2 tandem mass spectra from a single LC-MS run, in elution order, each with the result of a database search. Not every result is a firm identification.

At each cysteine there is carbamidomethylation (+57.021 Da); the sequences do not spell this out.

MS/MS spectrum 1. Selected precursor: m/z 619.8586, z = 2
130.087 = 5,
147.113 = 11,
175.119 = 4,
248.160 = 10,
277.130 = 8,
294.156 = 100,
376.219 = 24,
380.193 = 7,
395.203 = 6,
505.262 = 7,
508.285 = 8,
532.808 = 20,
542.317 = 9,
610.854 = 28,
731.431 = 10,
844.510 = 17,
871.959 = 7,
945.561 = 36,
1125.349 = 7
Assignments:
147.113 y1+ +K
248.160 y2+ +T
376.219 y4+ +GA
505.262 y5+ +E
731.431 y7+ +II
844.510 y8+ +L
945.561 y9+ +T
294.156 b2+ +K[Formyl]H
395.203 b3+ +T
508.285 b4+ +L
130.087 y1-NH3+
532.808 y10-H2O++
277.130 b2-NH3+
610.854 precursor-H2O++
Candidate sequences:
- K[Formyl]HTLIIEGATK (tentative, 60%)
- [Formyl]-KHTLIIEGATK (doubtful, 30%)
The peaks do not settle the modification site.

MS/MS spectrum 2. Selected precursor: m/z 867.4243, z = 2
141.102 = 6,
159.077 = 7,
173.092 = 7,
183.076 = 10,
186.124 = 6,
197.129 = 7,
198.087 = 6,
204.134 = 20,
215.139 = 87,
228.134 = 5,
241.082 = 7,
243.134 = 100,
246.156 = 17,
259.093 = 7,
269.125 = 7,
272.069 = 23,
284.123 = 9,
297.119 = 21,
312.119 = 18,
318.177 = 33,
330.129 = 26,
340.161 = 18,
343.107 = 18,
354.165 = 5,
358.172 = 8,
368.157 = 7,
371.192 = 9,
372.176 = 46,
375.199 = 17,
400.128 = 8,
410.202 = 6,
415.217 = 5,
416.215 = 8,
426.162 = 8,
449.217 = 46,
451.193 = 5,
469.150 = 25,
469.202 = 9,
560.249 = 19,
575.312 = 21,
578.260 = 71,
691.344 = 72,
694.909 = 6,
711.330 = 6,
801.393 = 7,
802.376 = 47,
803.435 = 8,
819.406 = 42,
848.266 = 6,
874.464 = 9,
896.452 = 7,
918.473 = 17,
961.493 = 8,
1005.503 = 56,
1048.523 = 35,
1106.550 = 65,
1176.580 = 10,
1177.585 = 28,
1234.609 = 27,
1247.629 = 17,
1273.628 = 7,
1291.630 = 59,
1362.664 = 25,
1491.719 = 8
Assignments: none
Candidate sequences: unidentified

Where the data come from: Organism of origin: Mus musculus. Sample details: material: soleus muscle fiber sarcoplasm, laser-microdissected; extract: tryptic digest. The peptides come from proteins digested with trypsin. Acquisition instrument: Q Exactive.